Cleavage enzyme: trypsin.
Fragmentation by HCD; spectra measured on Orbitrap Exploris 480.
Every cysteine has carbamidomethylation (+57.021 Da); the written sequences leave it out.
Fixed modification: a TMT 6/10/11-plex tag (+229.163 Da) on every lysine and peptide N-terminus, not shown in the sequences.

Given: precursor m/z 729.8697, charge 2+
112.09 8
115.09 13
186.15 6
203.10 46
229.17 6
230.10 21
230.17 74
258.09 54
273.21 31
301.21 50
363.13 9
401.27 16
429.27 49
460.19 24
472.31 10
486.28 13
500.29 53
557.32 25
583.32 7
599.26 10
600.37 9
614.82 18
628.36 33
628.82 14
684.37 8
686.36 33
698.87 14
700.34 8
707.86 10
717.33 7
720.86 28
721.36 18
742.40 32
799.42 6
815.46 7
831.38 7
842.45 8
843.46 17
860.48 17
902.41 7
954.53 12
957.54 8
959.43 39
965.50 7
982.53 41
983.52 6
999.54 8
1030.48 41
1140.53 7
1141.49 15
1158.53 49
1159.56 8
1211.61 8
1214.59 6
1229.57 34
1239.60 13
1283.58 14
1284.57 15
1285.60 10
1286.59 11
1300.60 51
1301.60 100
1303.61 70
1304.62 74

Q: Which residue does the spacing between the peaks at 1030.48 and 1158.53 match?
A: Gap: 128.05 | Match: glutamine (Q) | Residue mass: 128.06

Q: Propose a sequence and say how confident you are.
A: AQAGANTRPCPS (99%)

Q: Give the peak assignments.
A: 112.09: R-NH3 immonium, 203.10: y2, 230.10: internal-PC-CO, 230.17: tag ion, 258.09: internal-PC, 273.21: a1, 301.21: b1, 363.13: y3, 401.27: a2, 429.27: b2, 460.19: y4, 472.31: a3, 500.29: b8²⁺, 557.32: b4, 599.26: y5-NH3, 600.37: a5, 628.36: b5, 628.82: b10²⁺, 717.33: y6, 720.86: p-H2O²⁺, 721.36: p-NH3²⁺, 742.40: b6, 815.46: a7, 831.38: y7, 843.46: b7, 902.41: y8, 959.43: y9, 982.53: b8-NH3, 999.54: b8, 1030.48: y10, 1140.53: y11-H2O, 1141.49: y11-NH3, 1158.53: y11, 1239.60: b10-NH3